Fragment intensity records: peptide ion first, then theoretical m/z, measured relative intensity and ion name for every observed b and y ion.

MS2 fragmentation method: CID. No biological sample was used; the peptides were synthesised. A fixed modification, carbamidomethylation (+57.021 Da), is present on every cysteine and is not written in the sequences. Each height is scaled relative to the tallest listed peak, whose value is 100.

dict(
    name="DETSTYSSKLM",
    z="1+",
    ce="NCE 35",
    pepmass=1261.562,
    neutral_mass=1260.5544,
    mass_to_charge=[391.237,433.157,478.269,534.204,565.301,697.268,728.365,784.300,829.412,871.332,916.444,999.427,1017.492,1112.511,1146.535],
    intensity=[1,1,3,1,5,4,4,4,3,4,3,14,10,100,17],
    annotation=["y3","b4","y4","b5","y5","b6","y6","b7","y7","b8","y8","b9","y9","b10","y10"]
)

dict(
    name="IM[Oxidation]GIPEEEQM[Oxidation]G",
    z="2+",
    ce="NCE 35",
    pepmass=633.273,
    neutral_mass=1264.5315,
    mass_to_charge=[223.075,261.127,318.148,351.133,431.232,480.176,528.285,609.218,657.328,738.261,786.370,835.314,915.413,948.398,1005.419,1043.471],
    intensity=[2,3,7,3,59,5,1,6,6,1,10,100,7,1,1,7],
    annotation=["y2","b2","b3","y3","b4","y4","b5","y5","b6","y6","b7","y7","b8","y8","y9","b9"]
)

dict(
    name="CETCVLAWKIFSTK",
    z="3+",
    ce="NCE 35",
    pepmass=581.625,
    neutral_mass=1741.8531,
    mass_to_charge=[168.100,248.160,290.081,298.176,335.193,362.224,391.128,455.263,482.261,547.324,551.159,574.765,595.345,596.858,631.307,650.227,676.873,723.440,727.397,748.357,763.311,791.919,798.881,834.348,909.519,980.556,1020.428,1093.641,1148.523,1192.709,1261.607,1352.740],
    intensity=[1,1,10,2,4,4,4,6,8,12,5,2,11,8,2,4,11,7,100,2,4,10,2,4,8,5,1,1,1,1,1,1],
    annotation=["y3²⁺","y2","b2","y5²⁺","y3","y6²⁺","b3","y7²⁺","y4","y9²⁺","b4","b9²⁺","y5","y10²⁺","b10²⁺","b5","y11²⁺","y6","y12²⁺","b12²⁺","b6","y13²⁺","b13²⁺","b7","y7","y8","b8","y9","b9","y10","b10","y11"]
)

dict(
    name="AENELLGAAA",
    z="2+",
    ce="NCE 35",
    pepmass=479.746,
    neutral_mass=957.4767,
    mass_to_charge=[161.092,201.087,232.129,289.151,315.130,402.235,444.173,515.319,557.257,644.361,670.341,727.362,758.404,798.399,869.436,887.447],
    intensity=[17,13,2,66,10,61,33,13,39,2,100,4,5,51,12,1],
    annotation=["y2","b2","y3","y4","b3","y5","b4","y6","b5","y7","b6","b7","y8","b8","b9","y9"]
)

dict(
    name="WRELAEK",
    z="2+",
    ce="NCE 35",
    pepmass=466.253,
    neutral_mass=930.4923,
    mass_to_charge=[147.113,230.642,276.155,293.161,295.163,328.679,343.188,347.193,373.214,393.201,460.277,472.230,585.314,589.319,656.352,745.420,785.394],
    intensity=[13,1,6,1,1,1,6,6,3,2,9,5,13,7,39,1,100],
    annotation=["y1","y4²⁺","y2","b4²⁺","y5²⁺","b5²⁺","b2","y3","y6²⁺","b6²⁺","y4","b3","b4","y5","b5","y6","b6"]
)

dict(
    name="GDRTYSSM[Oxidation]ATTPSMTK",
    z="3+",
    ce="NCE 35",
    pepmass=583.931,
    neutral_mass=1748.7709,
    mass_to_charge=[173.056,190.104,233.620,248.160,282.147,297.138,329.157,332.670,340.654,383.194,430.204,457.687,466.233,492.230,493.206,543.730,563.286,579.263,593.268,594.253,642.780,660.794,664.333,680.300,686.296,711.318,751.816,765.381,767.332,789.369,802.340,836.418,846.882,914.367,983.454,985.404,1070.486,1086.452,1187.500],
    intensity=[1,1,1,5,5,2,2,5,2,7,5,15,33,20,29,28,100,2,7,8,2,2,39,12,23,3,5,36,20,1,6,29,2,7,2,5,2,1,1],
    annotation=["b2","y3²⁺","y4²⁺","y2","y5²⁺","b5²⁺","b3","y6²⁺","b6²⁺","y7²⁺","b4","b8²⁺","y4","y9²⁺","b9²⁺","b10²⁺","y5","y11²⁺","b5","b11²⁺","b12²⁺","y12²⁺","y6","b6","b13²⁺","y13²⁺","b14²⁺","y7","b7","y14²⁺","b15²⁺","y8","y15²⁺","b8","y9","b9","y10","b10","b11"]
)

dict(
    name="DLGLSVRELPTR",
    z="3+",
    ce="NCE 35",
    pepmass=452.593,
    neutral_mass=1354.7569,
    mass_to_charge=[138.587,175.119,229.118,243.655,276.167,286.140,308.177,371.216,373.219,386.227,399.224,435.761,486.256,486.303,535.819,540.806,564.330,585.324,591.330,615.346,620.872,741.425,771.447,870.468,870.516,983.552,1080.605],
    intensity=[2,1,34,1,1,7,1,6,27,3,9,15,3,3,13,1,100,2,1,2,1,1,1,2,2,1,1],
    annotation=["y2²⁺","y1","b2","y4²⁺","y2","b3","y5²⁺","b7²⁺","y3","y6²⁺","b4","y7²⁺","b5","y4","y9²⁺","b10²⁺","y10²⁺","b6","b11²⁺","y5","y11²⁺","b7","y6","b8","y7","b9","b10"]
)

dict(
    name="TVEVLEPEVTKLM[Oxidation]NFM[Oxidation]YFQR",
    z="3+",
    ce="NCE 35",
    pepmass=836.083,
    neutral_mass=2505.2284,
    mass_to_charge=[303.178,307.158,330.166,429.234,450.246,454.210,511.232,542.318,584.749,613.309,613.337,641.291,671.361,705.339,743.397,755.863,760.345,768.414,800.419,869.918,873.953,897.456,907.413,918.445,947.470,996.525,1021.456,1029.002,1039.508,1089.042,1097.573,1166.566,1168.491,1203.098,1225.667,1281.575,1338.751,1409.670,1485.787,1510.718,1599.830,1893.934],
    intensity=[1,1,4,6,1,1,1,5,1,3,3,1,17,4,2,4,2,1,3,1,1,1,1,100,1,1,2,1,36,16,2,2,1,1,1,1,1,1,1,1,1,1],
    annotation=["y2","y4²⁺","b3","b4","y3","y6²⁺","y7²⁺","b5","y8²⁺","y4","b11²⁺","y9²⁺","b6","y10²⁺","b13²⁺","y11²⁺","y5","b7","b14²⁺","y13²⁺","b15²⁺","b8","y6","y14²⁺","b16²⁺","b9","y7","b17²⁺","y16²⁺","y17²⁺","b10","b19²⁺","y8","y19²⁺","b11","y9","b12","y10","b13","y11","b14","b16"]
)